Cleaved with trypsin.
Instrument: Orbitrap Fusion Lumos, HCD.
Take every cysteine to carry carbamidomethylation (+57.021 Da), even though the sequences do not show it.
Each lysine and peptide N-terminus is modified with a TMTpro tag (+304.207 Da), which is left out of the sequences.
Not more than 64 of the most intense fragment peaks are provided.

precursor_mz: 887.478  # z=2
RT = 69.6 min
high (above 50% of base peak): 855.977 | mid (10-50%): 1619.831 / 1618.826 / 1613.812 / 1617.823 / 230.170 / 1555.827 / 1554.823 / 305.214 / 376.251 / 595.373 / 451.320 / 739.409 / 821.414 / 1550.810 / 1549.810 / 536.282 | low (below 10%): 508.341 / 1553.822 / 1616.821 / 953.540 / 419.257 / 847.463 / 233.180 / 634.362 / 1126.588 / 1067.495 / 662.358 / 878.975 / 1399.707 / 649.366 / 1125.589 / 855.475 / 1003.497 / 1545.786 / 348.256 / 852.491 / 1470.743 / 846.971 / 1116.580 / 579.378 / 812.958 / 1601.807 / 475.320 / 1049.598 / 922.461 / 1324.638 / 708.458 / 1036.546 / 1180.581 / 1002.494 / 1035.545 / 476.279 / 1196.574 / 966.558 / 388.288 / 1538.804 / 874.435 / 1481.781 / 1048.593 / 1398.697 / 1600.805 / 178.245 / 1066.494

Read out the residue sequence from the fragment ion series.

Neutral precursor mass: 1772.941 Da, from m/z 887.478 at charge 2+.

y series, reading in from the C-terminus, initial value water plus a proton (19.018):
y1 451.320: +432.302 = K(+304.21)
y2 579.378: +128.058 = Q
y3 739.409: +160.031 = C(+57.02)
y4 852.491: +113.082 = L/I
y5 953.540: +101.049 = T
y7 1125.589: +172.049 = a gap (could be D + G, in either order)
y9 1398.697: +273.108 = a gap (could be C(+57.02) + L/I, or S + W, in either order)
End of the y ladder to MH+: 375.25 = A with the terminal +304.21

b ions read from the N-terminal end; the starting point is a proton (1.007):
b1 376.251: +375.244 = A with the terminal +304.21
b2 536.282: +160.031 = C(+57.02)
b3 649.366: +113.084 = L/I
b5 821.414: +172.048 = a gap (could be D + G, in either order)
b6 922.461: +101.047 = T
b7 1035.545: +113.084 = L/I
End of the b ladder to MH+ - H2O: 720.39 = a stretch of undetermined residues

Reading, N- to C-terminus: ACL[gap 172.048]TLCQK (unresolved stretches are given as masses). I and L are not distinguished.

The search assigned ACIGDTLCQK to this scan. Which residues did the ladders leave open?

172.048 Da is GD, whose residues add up to 172.048.
Calculated mass 1772.941 Da; observed 1772.941 Da.

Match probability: 99%
What each peak is:
ion	m/z
y_1	451.320
y_2	579.378
y_3	739.409
y_4	852.491
y_5	953.540
y_7	1125.589
y_9	1398.697
b_1	376.251
b_2	536.282
b_3	649.366
b_5	821.414
b_6	922.461
b_7	1035.545
a_1	348.256
whole tag	305.214
b_7+i	1036.546
y_7+i	1126.588